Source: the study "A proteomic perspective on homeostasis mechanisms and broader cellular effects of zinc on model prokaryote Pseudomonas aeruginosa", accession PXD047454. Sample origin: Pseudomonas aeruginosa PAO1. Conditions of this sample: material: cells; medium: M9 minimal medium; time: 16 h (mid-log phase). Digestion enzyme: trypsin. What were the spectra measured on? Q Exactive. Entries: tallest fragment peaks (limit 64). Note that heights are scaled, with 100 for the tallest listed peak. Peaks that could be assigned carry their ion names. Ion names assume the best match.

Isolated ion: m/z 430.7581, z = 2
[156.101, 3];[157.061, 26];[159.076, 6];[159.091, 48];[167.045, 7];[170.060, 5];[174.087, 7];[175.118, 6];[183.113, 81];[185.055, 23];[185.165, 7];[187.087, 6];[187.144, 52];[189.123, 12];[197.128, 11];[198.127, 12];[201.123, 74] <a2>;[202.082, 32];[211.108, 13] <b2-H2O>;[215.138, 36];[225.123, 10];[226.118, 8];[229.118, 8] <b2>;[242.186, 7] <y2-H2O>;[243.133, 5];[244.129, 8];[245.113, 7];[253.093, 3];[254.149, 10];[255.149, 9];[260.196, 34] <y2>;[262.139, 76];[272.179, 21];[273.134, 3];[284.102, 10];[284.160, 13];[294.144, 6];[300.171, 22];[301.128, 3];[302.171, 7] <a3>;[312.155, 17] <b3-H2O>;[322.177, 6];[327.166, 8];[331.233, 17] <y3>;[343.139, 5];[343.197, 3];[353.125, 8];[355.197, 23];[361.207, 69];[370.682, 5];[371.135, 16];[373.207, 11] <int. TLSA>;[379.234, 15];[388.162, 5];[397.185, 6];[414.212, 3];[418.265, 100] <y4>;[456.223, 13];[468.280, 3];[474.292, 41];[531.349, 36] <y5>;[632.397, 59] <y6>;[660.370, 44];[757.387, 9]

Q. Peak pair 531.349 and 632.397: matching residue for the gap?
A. Taking the difference yields 101.048, in agreement with threonine (T), residue mass 101.048.

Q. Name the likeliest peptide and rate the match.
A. {"EVTLSALK": "confident, 99%"}
Another precursor seems to contribute: SNWLVDK, 2+, precursor 431.23. Ions: 202.08 (b2), 262.14 (y2), 361.21 (y3), 388.16 (b3), 474.29 (y4), 660.37 (y5)